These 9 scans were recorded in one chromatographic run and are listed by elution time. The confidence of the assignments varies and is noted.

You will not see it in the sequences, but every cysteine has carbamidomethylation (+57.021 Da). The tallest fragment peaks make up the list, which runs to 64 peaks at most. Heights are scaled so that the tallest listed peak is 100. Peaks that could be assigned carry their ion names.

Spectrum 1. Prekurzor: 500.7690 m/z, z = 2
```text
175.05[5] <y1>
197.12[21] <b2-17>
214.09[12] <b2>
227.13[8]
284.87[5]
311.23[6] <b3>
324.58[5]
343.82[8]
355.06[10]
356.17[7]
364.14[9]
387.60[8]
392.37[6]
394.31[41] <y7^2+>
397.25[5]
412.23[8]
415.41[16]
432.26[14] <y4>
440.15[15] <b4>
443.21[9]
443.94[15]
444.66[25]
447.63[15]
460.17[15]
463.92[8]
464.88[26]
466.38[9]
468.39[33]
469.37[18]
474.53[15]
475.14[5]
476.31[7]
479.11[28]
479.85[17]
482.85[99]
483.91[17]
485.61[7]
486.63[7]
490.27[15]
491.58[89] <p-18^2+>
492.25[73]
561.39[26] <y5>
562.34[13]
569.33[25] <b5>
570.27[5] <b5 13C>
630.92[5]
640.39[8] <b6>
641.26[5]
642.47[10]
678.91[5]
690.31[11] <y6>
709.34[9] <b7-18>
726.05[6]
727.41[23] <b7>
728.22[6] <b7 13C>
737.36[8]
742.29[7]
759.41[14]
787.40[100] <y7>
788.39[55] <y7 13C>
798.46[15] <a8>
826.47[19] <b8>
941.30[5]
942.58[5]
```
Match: GRPEEASVR, 0.95

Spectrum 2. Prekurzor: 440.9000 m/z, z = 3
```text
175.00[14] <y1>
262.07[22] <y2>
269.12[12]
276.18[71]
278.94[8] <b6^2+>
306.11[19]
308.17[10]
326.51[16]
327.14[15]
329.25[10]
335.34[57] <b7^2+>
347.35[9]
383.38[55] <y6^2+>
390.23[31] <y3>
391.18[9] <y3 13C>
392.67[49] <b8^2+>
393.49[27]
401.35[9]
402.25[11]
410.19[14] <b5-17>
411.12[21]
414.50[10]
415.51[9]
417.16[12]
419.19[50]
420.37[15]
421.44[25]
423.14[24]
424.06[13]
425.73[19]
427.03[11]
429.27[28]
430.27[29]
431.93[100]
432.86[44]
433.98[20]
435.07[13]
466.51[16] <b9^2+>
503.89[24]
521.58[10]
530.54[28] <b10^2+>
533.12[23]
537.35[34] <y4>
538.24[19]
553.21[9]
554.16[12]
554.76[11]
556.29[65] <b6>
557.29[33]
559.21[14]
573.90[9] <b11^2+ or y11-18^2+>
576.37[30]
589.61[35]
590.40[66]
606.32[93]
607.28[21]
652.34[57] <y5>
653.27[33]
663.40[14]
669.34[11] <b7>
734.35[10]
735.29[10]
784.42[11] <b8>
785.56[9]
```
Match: RAAAGELDFQSR, 0.90

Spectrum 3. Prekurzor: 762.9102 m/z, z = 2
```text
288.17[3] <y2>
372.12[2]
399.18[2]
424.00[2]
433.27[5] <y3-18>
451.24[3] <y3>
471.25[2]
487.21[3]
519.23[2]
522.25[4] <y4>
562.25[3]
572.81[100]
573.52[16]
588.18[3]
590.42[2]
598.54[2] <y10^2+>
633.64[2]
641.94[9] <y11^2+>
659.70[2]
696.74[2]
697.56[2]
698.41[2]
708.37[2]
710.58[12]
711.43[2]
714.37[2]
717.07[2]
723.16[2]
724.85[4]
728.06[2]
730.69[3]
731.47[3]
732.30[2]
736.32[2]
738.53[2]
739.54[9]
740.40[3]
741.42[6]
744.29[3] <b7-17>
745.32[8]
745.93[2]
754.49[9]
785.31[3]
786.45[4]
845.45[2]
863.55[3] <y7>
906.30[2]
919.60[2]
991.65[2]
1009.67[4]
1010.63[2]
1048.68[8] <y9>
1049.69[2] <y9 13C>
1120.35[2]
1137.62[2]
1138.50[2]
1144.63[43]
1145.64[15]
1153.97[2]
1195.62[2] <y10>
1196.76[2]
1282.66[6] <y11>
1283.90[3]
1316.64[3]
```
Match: NQSFGQVNKAYIR, 0.90

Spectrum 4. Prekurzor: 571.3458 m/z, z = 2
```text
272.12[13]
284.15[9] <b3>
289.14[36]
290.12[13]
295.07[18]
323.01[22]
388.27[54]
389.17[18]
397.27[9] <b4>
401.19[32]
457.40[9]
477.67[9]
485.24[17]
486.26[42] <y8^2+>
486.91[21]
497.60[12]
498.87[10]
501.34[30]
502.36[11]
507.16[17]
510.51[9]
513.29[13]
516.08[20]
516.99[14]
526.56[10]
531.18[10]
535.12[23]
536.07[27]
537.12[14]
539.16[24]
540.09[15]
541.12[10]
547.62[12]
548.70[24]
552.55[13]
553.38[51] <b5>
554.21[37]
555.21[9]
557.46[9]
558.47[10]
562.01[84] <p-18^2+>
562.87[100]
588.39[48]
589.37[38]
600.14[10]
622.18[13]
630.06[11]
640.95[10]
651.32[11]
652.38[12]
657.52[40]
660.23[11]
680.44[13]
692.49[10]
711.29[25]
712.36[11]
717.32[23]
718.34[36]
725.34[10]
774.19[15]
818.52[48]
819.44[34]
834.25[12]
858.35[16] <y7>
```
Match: VALLRLGEDR, 0.35; else anything else, 0.65

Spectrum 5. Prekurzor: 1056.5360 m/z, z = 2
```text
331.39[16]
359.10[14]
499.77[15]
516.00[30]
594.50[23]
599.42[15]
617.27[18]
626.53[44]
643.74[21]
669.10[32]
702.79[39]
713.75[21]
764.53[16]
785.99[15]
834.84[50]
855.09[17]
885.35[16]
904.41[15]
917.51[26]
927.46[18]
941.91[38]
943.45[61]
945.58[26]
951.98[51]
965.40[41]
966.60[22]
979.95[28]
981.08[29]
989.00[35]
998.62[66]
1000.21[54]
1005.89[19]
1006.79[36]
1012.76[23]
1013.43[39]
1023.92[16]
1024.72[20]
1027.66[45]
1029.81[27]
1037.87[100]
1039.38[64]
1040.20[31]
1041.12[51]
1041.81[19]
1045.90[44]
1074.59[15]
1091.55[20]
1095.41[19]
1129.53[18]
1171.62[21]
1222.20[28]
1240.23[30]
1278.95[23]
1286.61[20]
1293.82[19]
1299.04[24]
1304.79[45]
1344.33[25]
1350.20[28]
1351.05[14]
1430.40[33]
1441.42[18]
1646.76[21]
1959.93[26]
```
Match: unassigned

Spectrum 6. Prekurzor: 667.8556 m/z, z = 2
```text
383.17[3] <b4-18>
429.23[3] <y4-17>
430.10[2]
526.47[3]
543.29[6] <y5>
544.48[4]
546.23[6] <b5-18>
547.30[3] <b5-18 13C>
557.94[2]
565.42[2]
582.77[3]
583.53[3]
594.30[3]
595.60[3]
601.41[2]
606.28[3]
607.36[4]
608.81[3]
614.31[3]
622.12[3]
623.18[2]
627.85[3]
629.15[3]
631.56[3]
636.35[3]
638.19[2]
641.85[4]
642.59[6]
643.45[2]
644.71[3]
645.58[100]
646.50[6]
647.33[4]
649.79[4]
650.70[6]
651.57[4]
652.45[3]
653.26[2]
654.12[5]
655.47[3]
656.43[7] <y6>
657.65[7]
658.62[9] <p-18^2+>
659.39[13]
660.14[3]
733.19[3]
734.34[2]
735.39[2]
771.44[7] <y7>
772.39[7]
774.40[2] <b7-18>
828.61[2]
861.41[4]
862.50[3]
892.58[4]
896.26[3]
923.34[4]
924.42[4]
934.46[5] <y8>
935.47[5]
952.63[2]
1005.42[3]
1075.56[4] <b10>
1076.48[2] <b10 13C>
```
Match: ETVAYDLPEGLK, 0.90

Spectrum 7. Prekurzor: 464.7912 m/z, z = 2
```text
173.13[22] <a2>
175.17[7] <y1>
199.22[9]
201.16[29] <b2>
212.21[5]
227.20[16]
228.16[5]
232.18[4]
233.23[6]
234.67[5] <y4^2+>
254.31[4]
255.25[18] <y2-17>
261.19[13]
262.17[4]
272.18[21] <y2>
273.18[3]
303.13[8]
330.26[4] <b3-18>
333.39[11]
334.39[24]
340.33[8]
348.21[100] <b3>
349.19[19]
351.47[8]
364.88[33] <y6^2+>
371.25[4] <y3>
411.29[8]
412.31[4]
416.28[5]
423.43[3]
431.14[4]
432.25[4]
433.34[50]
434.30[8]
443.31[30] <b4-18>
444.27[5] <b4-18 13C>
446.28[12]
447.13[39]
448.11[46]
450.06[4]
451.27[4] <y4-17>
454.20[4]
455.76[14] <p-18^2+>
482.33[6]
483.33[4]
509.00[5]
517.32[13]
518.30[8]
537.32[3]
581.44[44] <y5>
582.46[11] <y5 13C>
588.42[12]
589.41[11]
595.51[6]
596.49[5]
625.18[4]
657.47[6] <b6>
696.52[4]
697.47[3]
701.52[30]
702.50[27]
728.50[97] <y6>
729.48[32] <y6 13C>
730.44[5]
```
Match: SLFLPVPR, 0.95

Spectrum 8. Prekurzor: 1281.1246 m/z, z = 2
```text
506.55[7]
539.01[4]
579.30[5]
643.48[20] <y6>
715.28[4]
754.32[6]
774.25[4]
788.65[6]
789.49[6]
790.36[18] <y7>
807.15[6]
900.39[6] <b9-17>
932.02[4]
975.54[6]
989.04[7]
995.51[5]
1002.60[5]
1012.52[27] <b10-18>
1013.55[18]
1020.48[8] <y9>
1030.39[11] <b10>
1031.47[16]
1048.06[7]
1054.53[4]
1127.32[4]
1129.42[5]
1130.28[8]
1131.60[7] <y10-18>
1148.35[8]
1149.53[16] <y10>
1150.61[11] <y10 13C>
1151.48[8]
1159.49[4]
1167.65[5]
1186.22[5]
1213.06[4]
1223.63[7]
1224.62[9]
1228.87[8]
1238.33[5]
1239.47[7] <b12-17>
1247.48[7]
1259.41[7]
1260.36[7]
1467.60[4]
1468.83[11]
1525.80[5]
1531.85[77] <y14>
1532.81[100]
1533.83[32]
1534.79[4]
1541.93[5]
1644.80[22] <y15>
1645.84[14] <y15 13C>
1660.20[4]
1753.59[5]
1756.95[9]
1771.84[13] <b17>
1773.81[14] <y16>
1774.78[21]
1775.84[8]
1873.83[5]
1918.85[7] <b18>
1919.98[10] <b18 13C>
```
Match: TTDVTGNVELPEGVEMVM[+15.9949]PGDNIK, 0.90

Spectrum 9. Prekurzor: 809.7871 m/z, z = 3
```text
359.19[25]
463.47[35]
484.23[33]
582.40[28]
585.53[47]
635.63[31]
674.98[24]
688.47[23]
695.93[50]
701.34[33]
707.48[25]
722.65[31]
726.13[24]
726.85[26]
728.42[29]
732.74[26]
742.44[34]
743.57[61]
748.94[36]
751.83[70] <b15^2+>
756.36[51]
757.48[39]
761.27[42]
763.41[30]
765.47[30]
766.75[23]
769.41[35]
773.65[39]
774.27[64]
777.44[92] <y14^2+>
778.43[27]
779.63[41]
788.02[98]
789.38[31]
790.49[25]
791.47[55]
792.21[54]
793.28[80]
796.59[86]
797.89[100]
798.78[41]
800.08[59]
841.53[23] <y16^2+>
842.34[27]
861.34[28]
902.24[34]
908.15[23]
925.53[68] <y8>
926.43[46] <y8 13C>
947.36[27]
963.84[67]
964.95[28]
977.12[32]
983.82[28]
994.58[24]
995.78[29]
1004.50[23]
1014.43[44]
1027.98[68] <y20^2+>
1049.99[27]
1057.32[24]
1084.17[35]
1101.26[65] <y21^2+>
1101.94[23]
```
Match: ILFSGDLGAPHAPLLPAPQPPYR, 0.80; else anything else, 0.20

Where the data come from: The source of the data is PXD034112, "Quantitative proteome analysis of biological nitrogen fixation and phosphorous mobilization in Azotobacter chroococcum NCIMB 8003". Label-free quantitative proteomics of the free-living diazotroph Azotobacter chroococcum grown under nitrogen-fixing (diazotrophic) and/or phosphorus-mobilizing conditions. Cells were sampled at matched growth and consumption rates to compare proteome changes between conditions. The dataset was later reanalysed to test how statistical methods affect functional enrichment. Cells washed in phosphate buffer, sonicated, proteins precipitated with 2D Clean-Up kit, resuspended in urea buffer; label-free LC-MS/MS on Orbitrap Fusion. Recorded for this sample: organism: Azotobacter chroococcum; strain: NCIMB 8003; material: cells. Protease used: trypsin. The measurements used Orbitrap Fusion as the mass spectrometer and CID for fragmentation. MS2 resolution: low (0.5 m/z tolerance).